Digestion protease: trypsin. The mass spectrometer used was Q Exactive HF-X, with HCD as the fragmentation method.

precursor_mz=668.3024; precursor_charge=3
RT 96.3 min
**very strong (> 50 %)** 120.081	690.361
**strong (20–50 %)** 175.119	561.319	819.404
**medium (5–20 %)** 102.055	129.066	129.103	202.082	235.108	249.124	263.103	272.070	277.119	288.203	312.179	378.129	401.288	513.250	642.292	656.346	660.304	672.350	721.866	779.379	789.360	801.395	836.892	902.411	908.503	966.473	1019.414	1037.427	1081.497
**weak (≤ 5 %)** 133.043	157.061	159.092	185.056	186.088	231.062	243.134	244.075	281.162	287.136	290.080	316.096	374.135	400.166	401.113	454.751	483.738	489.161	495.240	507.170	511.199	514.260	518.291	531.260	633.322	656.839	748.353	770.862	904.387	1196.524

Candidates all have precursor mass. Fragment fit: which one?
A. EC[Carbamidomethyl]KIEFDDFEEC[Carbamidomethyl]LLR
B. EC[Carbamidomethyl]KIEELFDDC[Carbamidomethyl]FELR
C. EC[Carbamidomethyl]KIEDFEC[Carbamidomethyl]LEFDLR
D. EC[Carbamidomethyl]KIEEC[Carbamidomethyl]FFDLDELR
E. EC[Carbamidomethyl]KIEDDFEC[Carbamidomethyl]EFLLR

A fits best.

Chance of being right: 0.99
Fragment ions:
a1 102.055
immonium F 120.081
immonium C(cam) 133.043
y1 175.119
internal-DD 231.062
internal-FD-CO 235.108
internal-IE 243.134
internal-EF-CO 249.124
internal-FD 263.103
b2-H2O 272.070
internal-EF 277.119
y4(2+) 281.162
y2 288.203
b2 290.080
internal-FDD 378.129
b3-H2O 400.166
y3 401.288
y7(2+) 483.738
internal-EFDD 507.170
b4-H2O 513.250
b4 531.260
y4 561.319
b5-H2O 642.292
b5 660.304
y5-H2O 672.350
y5 690.361
b6-H2O 789.360
y6-H2O 801.395
y6 819.404
b7-H2O 904.387
y7 966.473
b8-H2O 1019.414
b8 1037.427
y8 1081.497
y9 1196.524